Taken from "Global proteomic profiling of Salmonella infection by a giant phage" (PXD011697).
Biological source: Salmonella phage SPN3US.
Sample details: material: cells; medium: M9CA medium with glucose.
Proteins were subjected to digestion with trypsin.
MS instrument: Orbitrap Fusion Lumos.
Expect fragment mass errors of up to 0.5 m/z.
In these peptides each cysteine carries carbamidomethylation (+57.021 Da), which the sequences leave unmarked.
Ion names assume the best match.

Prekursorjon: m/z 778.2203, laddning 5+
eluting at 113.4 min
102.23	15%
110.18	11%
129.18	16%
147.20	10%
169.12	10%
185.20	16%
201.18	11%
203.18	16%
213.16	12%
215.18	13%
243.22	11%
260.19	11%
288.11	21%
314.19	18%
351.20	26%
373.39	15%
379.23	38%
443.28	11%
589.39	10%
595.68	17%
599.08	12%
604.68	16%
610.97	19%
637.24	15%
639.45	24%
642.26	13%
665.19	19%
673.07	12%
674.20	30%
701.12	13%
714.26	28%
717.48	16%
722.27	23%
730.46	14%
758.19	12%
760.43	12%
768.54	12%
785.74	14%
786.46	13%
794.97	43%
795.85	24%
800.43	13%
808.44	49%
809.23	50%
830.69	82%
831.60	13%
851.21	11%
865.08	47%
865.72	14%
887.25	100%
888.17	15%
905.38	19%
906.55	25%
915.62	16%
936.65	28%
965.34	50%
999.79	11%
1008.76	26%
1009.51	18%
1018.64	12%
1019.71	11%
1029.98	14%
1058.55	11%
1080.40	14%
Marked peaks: {"147.20": "y1", "260.19": "y2", "373.39": "y3", "639.45": "y5", "905.38": "y7", "1018.64": "y8", "730.46": "y12 2+", "794.97": "y13 2+", "830.69": "y14 2+", "887.25": "y15 2+", "936.65": "y16 2+", "965.34": "y17 2+", "1029.98": "y18 2+", "1080.40": "y19 2+", "379.23": "b4", "589.39": "b6", "717.48": "b7", "637.24": "b12 2+", "808.44": "b16 2+", "865.08": "b17 2+", "915.62": "b18 2+", "610.97": "b18 3+", "1008.76": "b20 2+", "1058.55": "b21 2+", "129.18": "y1-H2O", "243.22": "y2-NH3", "110.18": "imm H"}
Likeliest peptide: GLAHPLKPVVM(ox)LGNN(deam)GLTEGVLAEIEQALEHHELIK [0.80] or GLAHPLKPVVM(ox)LGN(deam)NGLTEGVLAEIEQALEHHELIK [0.10]
The fragments leave the site open.
Observed mass: 3886.065 Da